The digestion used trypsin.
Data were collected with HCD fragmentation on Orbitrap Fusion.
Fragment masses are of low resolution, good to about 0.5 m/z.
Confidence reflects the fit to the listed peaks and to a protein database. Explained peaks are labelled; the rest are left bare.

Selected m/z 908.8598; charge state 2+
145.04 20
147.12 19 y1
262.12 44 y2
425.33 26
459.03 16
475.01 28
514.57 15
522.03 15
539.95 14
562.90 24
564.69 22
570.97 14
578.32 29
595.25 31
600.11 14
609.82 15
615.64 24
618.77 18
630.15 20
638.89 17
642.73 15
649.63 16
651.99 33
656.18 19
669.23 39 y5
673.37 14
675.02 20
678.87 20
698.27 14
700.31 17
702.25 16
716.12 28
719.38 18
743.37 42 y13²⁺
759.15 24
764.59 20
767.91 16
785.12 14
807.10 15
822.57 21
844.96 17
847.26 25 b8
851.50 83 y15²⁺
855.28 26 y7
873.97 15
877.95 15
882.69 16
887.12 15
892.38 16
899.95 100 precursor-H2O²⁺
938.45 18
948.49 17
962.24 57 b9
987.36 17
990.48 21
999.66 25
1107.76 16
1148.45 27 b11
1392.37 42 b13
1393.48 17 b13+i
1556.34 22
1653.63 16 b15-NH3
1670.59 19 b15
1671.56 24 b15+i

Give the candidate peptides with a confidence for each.
DTDRNGTSDADEDYDK
Estimated probability: 0.99